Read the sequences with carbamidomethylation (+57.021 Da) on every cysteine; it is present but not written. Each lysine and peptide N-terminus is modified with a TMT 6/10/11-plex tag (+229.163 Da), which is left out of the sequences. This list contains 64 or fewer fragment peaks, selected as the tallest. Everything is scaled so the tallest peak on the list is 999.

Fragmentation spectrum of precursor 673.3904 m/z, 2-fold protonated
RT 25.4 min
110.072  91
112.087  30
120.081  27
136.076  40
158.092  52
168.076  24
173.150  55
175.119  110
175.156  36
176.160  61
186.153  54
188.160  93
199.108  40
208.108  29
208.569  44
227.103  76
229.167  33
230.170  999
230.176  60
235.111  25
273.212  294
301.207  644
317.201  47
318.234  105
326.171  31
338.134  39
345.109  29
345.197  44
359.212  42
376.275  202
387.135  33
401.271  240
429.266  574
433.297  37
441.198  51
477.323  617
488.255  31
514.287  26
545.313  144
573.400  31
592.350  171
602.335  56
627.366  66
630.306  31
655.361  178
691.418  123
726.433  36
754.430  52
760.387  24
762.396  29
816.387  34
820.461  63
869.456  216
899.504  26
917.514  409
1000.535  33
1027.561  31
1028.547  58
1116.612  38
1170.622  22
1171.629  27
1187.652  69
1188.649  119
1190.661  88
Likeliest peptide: AQPEVDTK
How sure: very high, 99%
Calculated mass: 1344.7655 Da
Matched intensity: 72%
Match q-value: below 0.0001
Protein: Pentatricopeptide repeat-containing protein 1, mitochondrial (PTCD1, O75127)
Taxon: Homo sapiens
Precursor neutral mass: 1344.766 Da
Order taken from the database: none
Fragment assignments: 199.108 -> int PE-CO, 227.103 -> int PE, 230.170 -> cleaved tag, 273.212 -> a1, 301.207 -> b1, 326.171 -> int PEV, 376.275 -> y1, 401.271 -> a2, 429.266 -> b2, 441.198 -> int PEVD, 477.323 -> y2, 514.287 -> y7-H2O++, 592.350 -> y3, 627.366 -> a4, 655.361 -> b4, 691.418 -> y4, 726.433 -> a5, 754.430 -> b5, 820.461 -> y5, 869.456 -> b6, 899.504 -> y6-H2O, 917.514 -> y6, 1027.561 -> y7-H2O, 1028.547 -> y7-NH3

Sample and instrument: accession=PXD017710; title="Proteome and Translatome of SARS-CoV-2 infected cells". Species sampled: Homo sapiens. Conditions of this sample: run type: fraction series; material: cells; fraction: 2. Protease for the digest: trypsin. Instrument used: Q Exactive HF. Fragmentation used: HCD.